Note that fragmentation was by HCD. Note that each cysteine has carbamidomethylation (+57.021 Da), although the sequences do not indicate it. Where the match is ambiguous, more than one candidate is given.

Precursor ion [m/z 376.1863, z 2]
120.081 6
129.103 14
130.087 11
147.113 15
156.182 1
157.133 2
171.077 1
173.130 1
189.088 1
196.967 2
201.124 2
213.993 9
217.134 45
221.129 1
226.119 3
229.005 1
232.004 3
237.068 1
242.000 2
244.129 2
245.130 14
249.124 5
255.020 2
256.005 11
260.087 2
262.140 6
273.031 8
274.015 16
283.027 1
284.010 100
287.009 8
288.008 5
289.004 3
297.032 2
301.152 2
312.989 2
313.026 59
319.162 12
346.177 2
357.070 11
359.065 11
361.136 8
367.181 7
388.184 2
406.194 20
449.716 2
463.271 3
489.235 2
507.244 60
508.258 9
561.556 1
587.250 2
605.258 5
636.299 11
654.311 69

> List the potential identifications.
PFTSGDK
Probability correct: 99%

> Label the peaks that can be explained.
immonium F at 120.081 | y1-H2O at 129.103 | y1-NH3 at 130.087 | y1 at 147.113 | internal TS-H2O at 171.077 | internal TS at 189.088 | a2 at 217.134 | internal FT-CO at 221.129 | y2-H2O at 244.129 | b2 at 245.130 | internal FT at 249.124 | internal SGD at 260.087 | y2 at 262.140 | y3-H2O at 301.152 | y3 at 319.162 | b3 at 346.177 | internal TSGD at 361.136 | parent-H2O^2+ at 367.181 | y4-H2O at 388.184 | y4 at 406.194 | y5-H2O at 489.235 | y5 at 507.244 | b6-H2O at 587.250 | b6 at 605.258 | y6-H2O at 636.299 | y6 at 654.311

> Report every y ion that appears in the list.
y1, y2, y3, y4, y5 and y6.